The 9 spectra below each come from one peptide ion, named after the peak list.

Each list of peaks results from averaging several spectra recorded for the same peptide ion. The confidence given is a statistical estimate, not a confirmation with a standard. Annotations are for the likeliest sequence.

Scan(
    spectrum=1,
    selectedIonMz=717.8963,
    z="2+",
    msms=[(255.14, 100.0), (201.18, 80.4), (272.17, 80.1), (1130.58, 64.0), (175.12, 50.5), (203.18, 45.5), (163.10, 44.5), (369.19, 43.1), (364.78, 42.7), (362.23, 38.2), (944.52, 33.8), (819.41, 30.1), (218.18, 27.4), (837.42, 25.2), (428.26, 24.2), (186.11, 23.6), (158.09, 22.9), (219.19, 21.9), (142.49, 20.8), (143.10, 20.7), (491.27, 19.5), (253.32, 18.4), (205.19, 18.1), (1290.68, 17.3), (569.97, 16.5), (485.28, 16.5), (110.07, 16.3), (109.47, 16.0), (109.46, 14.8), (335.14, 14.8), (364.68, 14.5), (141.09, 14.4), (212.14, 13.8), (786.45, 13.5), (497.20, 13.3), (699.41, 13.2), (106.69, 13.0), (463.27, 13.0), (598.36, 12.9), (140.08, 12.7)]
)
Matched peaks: [(175.12, "y1"), (272.17, "y2"), (485.28, "y4"), (598.36, "y5"), (699.41, "y6"), (786.45, "y7"), (944.52, "y9"), (362.23, "b1"), (491.27, "b2"), (837.42, "b6"), (158.09, "y1-NH3"), (255.14, "y2-NH3"), (369.19, "y3-NH3"), (819.41, "b6-H2O"), (463.27, "a2")]
Peptide candidates:
* (itraq8)-GEGTSTIVNPR (confidence 99%)
Theoretical neutral mass: 1433.7781 Da
Protein: Cell division protein FtsZ homolog 2-1, chloroplastic (FTSZ2-1, O82533)

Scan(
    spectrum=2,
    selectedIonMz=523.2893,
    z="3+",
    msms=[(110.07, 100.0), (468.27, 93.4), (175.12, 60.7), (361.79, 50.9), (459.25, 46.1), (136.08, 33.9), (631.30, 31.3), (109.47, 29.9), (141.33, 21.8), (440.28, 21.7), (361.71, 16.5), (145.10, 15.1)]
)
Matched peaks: [(175.12, "y1"), (459.25, "y3"), (631.30, "y5"), (468.27, "b1"), (440.28, "a1"), (110.07, "immonium H"), (136.08, "immonium Y")]
Peptide candidates:
* (itraq8)-YIGSLVGDFHR (confidence 90%)
Theoretical neutral mass: 1566.8461 Da
Protein: Fructose-1,6-bisphosphatase 1, chloroplastic (CFBP1, P25851)

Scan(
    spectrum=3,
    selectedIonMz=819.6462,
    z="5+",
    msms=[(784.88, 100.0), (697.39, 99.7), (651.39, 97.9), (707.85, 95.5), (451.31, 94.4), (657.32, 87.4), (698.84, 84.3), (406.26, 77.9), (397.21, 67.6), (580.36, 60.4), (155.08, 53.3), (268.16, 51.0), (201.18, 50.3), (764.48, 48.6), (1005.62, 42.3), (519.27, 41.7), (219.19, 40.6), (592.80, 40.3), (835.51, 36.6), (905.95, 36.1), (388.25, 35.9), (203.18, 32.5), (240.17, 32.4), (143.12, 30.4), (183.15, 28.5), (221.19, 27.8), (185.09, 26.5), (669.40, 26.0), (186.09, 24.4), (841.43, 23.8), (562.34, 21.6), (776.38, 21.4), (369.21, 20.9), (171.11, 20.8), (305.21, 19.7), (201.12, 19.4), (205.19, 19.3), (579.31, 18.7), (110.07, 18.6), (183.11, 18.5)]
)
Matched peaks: [(451.31, "y1"), (580.36, "y2"), (651.39, "y3"), (764.48, "y4"), (835.51, "y5"), (1005.62, "y7"), (406.26, "b1"), (697.39, "b4"), (519.27, "b7++"), (592.80, "b8++"), (657.32, "b9++"), (707.85, "b10++"), (784.88, "b12++"), (841.43, "b13++"), (905.95, "b14++"), (562.34, "y2-H2O"), (698.84, "b10-H2O++"), (776.38, "b12-NH3++"), (669.40, "a4"), (143.12, "internal GI-CO"), (155.08, "internal PG"), (171.11, "internal GI"), (183.11, "internal VT-H2O"), (186.09, "internal GQ"), (201.12, "internal VT"), (268.16, "internal PGI"), (369.21, "internal TPGI"), (397.21, "internal PGIE"), (110.07, "immonium H"), (305.21, "tag ion")]
Peptide candidates:
* (itraq8)-TPGHPENFETPGIEVTTGPLGQGIANAVGLALAEK(itraq8) (confidence 90%)
Theoretical neutral mass: 4093.1945 Da
Protein: Transketolase-1, chloroplastic (TKL-1, Q8RWV0)

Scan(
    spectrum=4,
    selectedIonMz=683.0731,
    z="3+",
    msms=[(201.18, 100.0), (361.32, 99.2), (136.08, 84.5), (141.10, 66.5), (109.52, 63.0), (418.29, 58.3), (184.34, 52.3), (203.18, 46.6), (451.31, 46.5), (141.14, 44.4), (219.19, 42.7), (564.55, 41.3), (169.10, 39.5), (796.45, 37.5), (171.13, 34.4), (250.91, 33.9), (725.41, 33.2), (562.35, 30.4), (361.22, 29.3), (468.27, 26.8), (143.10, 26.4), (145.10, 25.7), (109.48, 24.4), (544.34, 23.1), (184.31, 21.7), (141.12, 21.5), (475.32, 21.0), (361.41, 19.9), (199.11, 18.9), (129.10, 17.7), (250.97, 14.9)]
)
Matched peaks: [(451.31, "y1"), (418.29, "b1"), (475.32, "b2"), (562.35, "b3"), (725.41, "b4"), (796.45, "b5"), (544.34, "b3-H2O"), (136.08, "immonium Y")]
Peptide candidates:
* (itraq8)-LGSYALVGLPASYK(itraq8) (confidence 90%)
Theoretical neutral mass: 2046.1975 Da
Protein: 3-isopropylmalate dehydratase small subunit 1 (SSU1, Q9ZW85)

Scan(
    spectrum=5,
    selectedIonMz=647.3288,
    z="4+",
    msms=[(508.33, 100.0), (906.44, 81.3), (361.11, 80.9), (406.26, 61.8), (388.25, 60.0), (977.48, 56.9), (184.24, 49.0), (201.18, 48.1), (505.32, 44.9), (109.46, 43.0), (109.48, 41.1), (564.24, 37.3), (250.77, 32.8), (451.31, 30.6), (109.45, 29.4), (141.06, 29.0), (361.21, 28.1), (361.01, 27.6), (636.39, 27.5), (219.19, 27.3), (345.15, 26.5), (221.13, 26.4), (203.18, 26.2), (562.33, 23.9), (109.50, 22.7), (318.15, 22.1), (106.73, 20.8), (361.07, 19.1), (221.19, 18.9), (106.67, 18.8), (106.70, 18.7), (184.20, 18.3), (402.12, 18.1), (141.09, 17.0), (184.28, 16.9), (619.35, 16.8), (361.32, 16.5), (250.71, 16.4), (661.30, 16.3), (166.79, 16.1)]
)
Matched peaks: [(451.31, "y1"), (508.33, "y2"), (636.39, "y4"), (406.26, "b1"), (505.32, "b2"), (562.33, "b3"), (619.35, "b4"), (906.44, "b7"), (977.48, "b8")]
Peptide candidates:
* (itraq8)-TVGGGDDAFNTFFSETGAGK(itraq8) (confidence 90%)
Theoretical neutral mass: 2585.2859 Da

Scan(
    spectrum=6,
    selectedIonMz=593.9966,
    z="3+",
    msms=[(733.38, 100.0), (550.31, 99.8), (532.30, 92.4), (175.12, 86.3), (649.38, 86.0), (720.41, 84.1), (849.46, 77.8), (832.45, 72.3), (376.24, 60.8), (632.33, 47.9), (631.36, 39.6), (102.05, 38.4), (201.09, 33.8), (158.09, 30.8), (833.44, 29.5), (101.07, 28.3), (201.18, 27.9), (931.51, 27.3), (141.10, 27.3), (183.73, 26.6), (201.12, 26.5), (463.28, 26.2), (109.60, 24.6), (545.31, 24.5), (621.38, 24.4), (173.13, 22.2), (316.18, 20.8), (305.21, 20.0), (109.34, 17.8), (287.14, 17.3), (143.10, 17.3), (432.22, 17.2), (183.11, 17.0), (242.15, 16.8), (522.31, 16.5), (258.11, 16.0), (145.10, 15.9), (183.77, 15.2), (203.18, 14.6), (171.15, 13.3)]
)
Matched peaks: [(175.12, "y1"), (432.22, "y3"), (545.31, "y4"), (632.33, "y5"), (733.38, "y6"), (832.45, "y7"), (931.51, "y8"), (376.24, "b1"), (463.28, "b2"), (550.31, "b3"), (649.38, "b4"), (720.41, "b5"), (849.46, "b6"), (158.09, "y1-NH3"), (287.14, "y2-NH3"), (532.30, "b3-H2O"), (631.36, "b4-H2O"), (522.31, "a3"), (621.38, "a4"), (173.13, "internal VT-CO"), (183.11, "internal VT-H2O"), (201.09, "internal AQ(deam)"), (201.12, "internal VT"), (242.15, "internal LQ"), (258.11, "internal QE"), (101.07, "immonium Q"), (102.05, "immonium E"), (305.21, "tag ion"), (833.44, "y7 13C")]
Peptide candidates:
* (itraq8)-ASSVAQ(deam)VVTSLQER (confidence 99%)
Theoretical neutral mass: 1778.9681 Da
Protein: ATP synthase subunit alpha, chloroplastic (atpA, P56757)

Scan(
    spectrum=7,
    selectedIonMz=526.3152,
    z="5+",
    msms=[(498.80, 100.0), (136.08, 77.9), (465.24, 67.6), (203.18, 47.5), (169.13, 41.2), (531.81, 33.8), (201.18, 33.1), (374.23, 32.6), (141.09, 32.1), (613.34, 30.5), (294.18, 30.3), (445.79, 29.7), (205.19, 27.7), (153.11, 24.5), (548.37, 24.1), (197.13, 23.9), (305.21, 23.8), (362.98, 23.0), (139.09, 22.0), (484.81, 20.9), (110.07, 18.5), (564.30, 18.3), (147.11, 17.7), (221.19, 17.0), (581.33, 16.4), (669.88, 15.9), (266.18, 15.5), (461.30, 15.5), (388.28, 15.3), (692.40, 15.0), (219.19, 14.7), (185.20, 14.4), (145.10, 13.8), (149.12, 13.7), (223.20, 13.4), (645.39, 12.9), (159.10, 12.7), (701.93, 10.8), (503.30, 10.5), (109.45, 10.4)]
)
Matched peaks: [(548.37, "y2"), (445.79, "y5++"), (503.30, "y6++"), (531.81, "y7++"), (613.34, "y8++"), (669.88, "y9++"), (465.24, "b1"), (564.30, "b2"), (498.80, "b3++"), (645.39, "b6++"), (701.93, "b7++"), (169.13, "internal PV-CO"), (197.13, "internal PV"), (294.18, "internal PPV"), (136.08, "immonium Y"), (305.21, "tag ion")]
Peptide candidates:
* (itraq8)-C(cam)VK(itraq8)PPVIYGDVSRPK(itraq8) (confidence 99%)
Theoretical neutral mass: 2626.5397 Da

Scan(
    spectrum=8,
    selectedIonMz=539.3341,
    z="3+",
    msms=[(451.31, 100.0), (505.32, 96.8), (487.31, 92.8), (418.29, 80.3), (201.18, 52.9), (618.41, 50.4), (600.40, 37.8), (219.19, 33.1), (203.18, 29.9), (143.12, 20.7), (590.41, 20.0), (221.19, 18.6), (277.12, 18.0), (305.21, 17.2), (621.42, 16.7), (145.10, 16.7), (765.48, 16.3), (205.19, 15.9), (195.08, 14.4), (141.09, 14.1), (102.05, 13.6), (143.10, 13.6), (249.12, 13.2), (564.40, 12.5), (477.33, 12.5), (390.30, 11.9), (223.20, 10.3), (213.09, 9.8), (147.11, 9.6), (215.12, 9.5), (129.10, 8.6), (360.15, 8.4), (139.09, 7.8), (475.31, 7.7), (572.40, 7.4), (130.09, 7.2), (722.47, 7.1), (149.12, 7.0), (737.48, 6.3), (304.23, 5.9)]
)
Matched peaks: [(451.31, "y1"), (564.40, "y2"), (621.42, "y3"), (722.47, "y4"), (418.29, "b1"), (505.32, "b2"), (618.41, "b3"), (765.48, "b4"), (487.31, "b2-H2O"), (600.40, "b3-H2O"), (390.30, "a1"), (477.33, "a2"), (590.41, "a3"), (737.48, "a4"), (249.12, "internal FE-CO"), (277.12, "internal FE"), (102.05, "immonium E"), (305.21, "tag ion")]
Peptide candidates:
* (itraq8)-LSIFETGIK(itraq8) (confidence 99%)
Theoretical neutral mass: 1614.9806 Da
Protein: ATP synthase subunit beta, chloroplastic (atpB, P19366)

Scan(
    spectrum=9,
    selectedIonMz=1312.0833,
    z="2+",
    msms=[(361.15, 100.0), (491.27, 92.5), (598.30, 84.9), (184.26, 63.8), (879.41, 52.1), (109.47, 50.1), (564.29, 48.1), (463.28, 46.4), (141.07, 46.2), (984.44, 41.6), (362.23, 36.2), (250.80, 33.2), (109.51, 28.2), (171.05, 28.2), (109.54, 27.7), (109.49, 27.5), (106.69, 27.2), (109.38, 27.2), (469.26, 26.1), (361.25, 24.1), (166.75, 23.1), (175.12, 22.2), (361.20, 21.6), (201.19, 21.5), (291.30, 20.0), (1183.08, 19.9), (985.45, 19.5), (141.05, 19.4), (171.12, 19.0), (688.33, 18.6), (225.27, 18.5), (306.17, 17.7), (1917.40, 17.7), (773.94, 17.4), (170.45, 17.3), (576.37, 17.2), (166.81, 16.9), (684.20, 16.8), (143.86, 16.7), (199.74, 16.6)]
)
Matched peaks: [(175.12, "y1"), (469.26, "y3"), (598.30, "y4"), (984.44, "y8"), (362.23, "b1"), (491.27, "b2"), (879.41, "b5"), (463.28, "a2"), (576.37, "a3"), (361.15, "internal TC(cam)V"), (985.45, "y8 13C")]
Peptide candidates:
* (itraq8)-GEIC(cam)DIN(deam)GTC(cam)VDAAEDEFFR (confidence 90%)
Theoretical neutral mass: 2622.1521 Da
Protein: ATP synthase gamma chain 1, chloroplastic (ATPC1, Q01908)

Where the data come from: This sample is of Arabidopsis thaliana origin. Fragmentation | HCD.